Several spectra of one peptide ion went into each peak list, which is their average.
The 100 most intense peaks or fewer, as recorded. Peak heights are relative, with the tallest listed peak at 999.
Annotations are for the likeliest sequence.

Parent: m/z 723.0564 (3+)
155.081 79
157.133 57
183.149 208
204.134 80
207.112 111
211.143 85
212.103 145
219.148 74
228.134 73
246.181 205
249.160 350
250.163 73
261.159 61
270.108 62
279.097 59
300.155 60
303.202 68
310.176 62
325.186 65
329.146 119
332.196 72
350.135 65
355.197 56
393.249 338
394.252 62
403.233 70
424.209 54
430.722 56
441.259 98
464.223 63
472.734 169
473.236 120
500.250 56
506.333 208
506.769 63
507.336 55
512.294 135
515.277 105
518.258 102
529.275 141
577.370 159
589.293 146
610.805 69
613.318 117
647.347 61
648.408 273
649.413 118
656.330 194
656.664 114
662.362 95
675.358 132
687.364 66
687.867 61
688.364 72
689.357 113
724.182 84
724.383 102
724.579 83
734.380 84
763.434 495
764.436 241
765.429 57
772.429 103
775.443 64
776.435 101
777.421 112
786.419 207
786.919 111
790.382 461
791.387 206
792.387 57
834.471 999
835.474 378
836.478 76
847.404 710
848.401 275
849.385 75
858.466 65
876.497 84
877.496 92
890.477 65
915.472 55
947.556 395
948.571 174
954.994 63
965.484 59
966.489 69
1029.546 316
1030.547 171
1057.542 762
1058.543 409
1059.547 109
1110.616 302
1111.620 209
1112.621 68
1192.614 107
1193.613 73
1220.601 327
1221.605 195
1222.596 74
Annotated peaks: 246.181 y2, 393.249 y3, 506.333 y4, 577.370 y5, 648.408 y6, 763.434 y7, 834.471 y8, 947.556 y9, 1110.616 y10, 441.259 b4, 512.294 b5, 675.358 b6, 790.382 b7, 847.404 b8, 424.209 b8^2, 472.734 b9^2, 1057.542 b10, 529.275 b10^2, 1220.601 b11, 610.805 b11^2, 464.223 b9-17^2, 1029.546 a10, 1192.614 a11, 155.081 internal-GP, 183.149 internal-PI-28, 211.143 internal-PI, 228.134 internal-VQ, 261.159 internal-LF, 270.108 internal-DGP, 279.097 internal-YD, 300.155 internal-IAD, 329.146 internal-ADAA, 332.196 internal-ALF, 350.135 internal-AYD, 403.233 internal-AALF, 394.252 y3+i, 473.236 b9^2+i, 507.336 y4+i, 649.413 y6+i, 764.436 y7+i, 765.429 y7+2i, 791.387 b7+i, 792.387 b7+2i, 835.474 y8+i, 836.478 y8+2i, 848.401 b8+i, 948.571 y9+i, 1030.547 a10+i, 1058.543 b10+i, 1059.547 b10+2i, 1111.620 y10+i, 1112.621 y10+2i, 1193.613 a11+i, 1221.605 b11+i, 1222.596 b11+2i
First choice: GRVQAYDGPIYIADAALFVK
Match confidence: 99%
Close rivals: none in contention
Mods: none
Molecular formula: C101H155N25O28
Intensity explained: 72%
Cleavages seen: 15 of 19

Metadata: Sample species: Escherichia coli. Method used for fragmentation: HCD.